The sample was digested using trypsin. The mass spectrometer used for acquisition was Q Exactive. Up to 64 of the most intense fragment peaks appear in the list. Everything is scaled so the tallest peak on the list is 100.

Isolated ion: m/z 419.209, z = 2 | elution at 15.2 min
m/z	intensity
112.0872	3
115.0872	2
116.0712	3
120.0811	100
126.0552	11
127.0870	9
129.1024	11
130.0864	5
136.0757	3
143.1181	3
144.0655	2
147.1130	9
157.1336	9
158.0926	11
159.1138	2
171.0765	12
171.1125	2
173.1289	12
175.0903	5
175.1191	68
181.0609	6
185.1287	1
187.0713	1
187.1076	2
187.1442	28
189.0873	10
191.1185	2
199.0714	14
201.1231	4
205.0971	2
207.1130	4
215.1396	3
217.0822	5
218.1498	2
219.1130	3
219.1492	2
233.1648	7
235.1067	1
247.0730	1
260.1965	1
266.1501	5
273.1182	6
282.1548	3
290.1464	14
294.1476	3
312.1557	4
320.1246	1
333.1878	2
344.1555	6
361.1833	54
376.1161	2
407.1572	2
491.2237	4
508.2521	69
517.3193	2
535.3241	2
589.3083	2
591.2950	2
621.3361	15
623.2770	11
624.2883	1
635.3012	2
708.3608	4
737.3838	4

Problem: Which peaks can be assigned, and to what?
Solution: y1 175.1191 | y2 290.1464 | y3 361.1833 | y4 508.2521 | y5 621.3361 | b2 217.0822 | y1-NH3 158.0926 | y2-NH3 273.1182 | y3-NH3 344.1555 | y4-NH3 491.2237 | b2-H2O 199.0714 | b3-H2O 312.1557 | a2 189.0873 | internal-SL-CO 173.1289 | internal-AD 187.0713 | internal-FA-CO 191.1185 | internal-SL 201.1231 | internal-FA 219.1130 | immonium R-NH3 112.0872 | immonium F 120.0811

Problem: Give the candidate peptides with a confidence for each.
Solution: ESLFADR
Confidence: 0.99
Close rivals: -

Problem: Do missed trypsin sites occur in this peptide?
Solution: Zero.

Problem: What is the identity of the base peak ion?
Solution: The ion observed at m/z 120.0811 is immonium F. It represents the immonium ion of phenylalanine.

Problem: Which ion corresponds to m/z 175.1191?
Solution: Peak at m/z 175.1191, assigned y1: the last residue (R), charge 1+.

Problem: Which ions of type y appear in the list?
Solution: y1, y2, y3, y4 and y5.